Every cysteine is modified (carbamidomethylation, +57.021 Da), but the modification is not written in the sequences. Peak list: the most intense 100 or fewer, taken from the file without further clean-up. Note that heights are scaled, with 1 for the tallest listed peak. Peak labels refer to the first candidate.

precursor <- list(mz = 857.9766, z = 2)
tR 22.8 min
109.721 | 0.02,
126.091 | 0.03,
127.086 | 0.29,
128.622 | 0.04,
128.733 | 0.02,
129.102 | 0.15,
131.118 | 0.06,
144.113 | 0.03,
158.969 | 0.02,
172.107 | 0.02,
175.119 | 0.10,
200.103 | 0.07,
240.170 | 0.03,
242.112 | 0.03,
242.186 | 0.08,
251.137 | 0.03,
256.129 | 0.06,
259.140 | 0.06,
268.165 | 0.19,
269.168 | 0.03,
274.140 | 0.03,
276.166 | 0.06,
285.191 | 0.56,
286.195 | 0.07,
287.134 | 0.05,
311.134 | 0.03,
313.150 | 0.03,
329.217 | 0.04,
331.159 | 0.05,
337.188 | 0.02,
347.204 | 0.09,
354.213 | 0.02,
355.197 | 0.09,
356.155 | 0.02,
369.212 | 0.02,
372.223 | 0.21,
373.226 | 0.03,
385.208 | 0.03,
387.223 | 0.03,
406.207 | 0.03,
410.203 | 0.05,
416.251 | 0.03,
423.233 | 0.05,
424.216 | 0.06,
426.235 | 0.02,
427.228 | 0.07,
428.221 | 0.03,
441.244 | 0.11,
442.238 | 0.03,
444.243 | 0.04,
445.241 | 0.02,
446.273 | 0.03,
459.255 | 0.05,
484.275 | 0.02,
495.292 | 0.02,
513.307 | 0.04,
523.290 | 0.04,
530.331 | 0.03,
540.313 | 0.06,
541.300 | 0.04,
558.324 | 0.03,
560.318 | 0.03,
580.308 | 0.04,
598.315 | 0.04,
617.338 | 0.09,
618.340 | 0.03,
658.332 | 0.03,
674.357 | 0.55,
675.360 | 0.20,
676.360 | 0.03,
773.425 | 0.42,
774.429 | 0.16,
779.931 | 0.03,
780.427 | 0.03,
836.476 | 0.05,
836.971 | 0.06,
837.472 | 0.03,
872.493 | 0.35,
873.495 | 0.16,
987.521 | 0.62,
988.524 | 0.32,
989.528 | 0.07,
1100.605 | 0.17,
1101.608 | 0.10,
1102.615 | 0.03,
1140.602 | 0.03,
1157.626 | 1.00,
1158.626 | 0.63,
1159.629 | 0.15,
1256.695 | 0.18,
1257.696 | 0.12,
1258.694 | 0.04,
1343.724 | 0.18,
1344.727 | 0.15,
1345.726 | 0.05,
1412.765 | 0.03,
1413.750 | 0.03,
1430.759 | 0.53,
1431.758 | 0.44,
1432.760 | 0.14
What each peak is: 1157.63 y12, 1158.63 y12 M+1, 987.52 y10, 285.19 b2, 674.36 y7, 1430.76 y15, 1431.76 y15 M+1, 773.43 y8, 872.49 y9, 988.52 y10 M+1, 372.22 b3, 675.36 y7 M+1, 268.17 b2-NH3, 1343.72 y14, 1256.70 y13, 1100.61 y11, 774.43 y8 M+1, 873.50 y9 M+1, 1159.63 y12 M+2, 1344.73 y14 M+1, 1432.76 y15 M+2, 1257.70 y13 M+1, 441.24 b4-H2O, 1101.61 y11 M+1, 175.12 y1, 355.20 b3-NH3, 347.20 y3, 617.34 y6, 286.20 b2 M+1, 989.53 y10 M+2, 256.13 internal-SSV-H2O, 259.14 y2-NH3, 276.17 y2, 540.31 b5-H2O, 331.16 internal-SSVG, 459.26 b4, 1345.73 y14 M+2, 1258.69 y13 M+2, 541.30 b5-NH3, 598.32 b6-NH3, 446.27 y4, 373.23 b3 M+1, 385.21 internal-VGID, 274.14 internal-SSV, 1102.62 y11 M+2, 269.17 b2-NH3 M+1, 530.33 a5, 676.36 y7 M+2, 618.34 y6 M+1, 1140.60 y12-NH3, 558.32 b5, 560.32 y5, 354.21 b3-H2O, 445.24 internal-K[+43.0058]SSV
Candidate: IK[+43.0058]SSVGIDVVGGNVATR - 90%
Precursor error: +0.8 ppm
Explained intensity: 82%
Cleavages seen: 15 of 16
Organism: Streptomyces coelicolor
Measured neutral mass: 1713.939 Da
Order not fixed by the main ion series: I1-K2

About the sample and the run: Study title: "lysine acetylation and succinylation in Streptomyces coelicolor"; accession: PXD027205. Species: Streptomyces coelicolor. The protein sample was treated with trypsin for digestion. Acquired on Q Exactive HF-X with HCD.